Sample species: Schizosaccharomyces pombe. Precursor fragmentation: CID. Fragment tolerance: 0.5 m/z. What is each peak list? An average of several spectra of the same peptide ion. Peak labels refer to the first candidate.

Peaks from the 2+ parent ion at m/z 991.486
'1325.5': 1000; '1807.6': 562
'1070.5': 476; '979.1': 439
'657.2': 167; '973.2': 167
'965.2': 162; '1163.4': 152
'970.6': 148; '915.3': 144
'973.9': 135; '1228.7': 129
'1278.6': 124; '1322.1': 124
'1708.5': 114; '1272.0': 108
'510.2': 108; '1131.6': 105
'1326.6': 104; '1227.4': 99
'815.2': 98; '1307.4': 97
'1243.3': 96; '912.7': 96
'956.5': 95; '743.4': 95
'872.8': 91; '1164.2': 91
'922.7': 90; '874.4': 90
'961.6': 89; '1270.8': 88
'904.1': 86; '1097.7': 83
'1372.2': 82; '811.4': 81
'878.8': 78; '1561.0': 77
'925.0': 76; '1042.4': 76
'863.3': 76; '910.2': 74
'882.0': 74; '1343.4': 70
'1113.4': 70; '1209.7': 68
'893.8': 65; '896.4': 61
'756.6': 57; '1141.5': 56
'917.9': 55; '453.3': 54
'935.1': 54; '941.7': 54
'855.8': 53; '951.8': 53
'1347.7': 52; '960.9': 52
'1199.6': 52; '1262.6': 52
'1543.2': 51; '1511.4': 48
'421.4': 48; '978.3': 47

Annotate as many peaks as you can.
421.4 is y3 +FVR, 1070.5 is y9, 1141.5 is y10 +A, 1325.5 is y12 +PS, 815.2 is y15^2 +VGF, 453.3 is b4, 510.2 is b5 +G, 657.2 is b6 +F, 1343.4 is b13, 1708.5 is b16 +FAF, 1807.6 is b17 +V, 1228.7 is y11 or b12

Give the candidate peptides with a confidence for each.
E(-18.01)IEVGFPSASQTDFAFVR [very high]

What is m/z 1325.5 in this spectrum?
Identity of m/z 1325.5: y12 - the last 12 residues (PSASQTDFAFVR), charge 1+.

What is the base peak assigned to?
For m/z 1325.5, the assignment is y12: the last 12 residues (PSASQTDFAFVR), charge 1+.